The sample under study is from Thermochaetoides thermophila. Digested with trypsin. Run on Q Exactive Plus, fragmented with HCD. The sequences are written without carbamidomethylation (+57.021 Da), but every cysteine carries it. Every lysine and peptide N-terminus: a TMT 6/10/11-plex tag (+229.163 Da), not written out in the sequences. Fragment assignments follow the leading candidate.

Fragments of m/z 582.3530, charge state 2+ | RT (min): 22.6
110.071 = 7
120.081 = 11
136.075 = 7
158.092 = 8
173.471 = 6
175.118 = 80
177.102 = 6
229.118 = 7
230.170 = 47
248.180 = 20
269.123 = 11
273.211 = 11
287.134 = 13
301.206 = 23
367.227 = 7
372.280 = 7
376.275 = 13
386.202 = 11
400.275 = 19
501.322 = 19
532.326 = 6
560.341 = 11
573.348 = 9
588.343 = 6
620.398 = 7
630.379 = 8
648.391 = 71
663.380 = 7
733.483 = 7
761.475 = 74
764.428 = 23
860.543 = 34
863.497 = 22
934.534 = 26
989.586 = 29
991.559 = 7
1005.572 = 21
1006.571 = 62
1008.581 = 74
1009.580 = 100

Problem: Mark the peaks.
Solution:
y1 +R	175.12
y5	663.38
y6 +T	764.43
y7 +V	863.50
b1 +A	301.21
b2 +V	400.28
b3 +T	501.32
b4 +F	648.39
b5 +I	761.48
b6 +V	860.54
b7 +E	989.59
y1-NH3	158.09
y2-NH3	287.13
y3-NH3	386.20
b4-H2O	630.38
a1	273.21
a2	372.28
a4	620.40
a5	733.48
precursor-H2O²⁺	573.35
int(VE)	229.12
imm. F	120.08
intact tag	230.17

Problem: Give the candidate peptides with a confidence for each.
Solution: AVTFIVER
Confidence: 0.99

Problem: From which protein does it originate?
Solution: Methylenetetrahydrofolate reductase-like protein (CTHT_0065570, G0SG99, Chaetomium thermophilum), residues 305 to 312.

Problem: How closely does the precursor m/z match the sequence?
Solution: The error is +0.1 ppm relative to the theoretical m/z of 582.3529.

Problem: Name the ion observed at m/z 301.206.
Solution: The signal at m/z 301.206 corresponds to b1, namely the first residue (A), charge 1+.

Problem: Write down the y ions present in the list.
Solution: y1, y5, y6 and y7.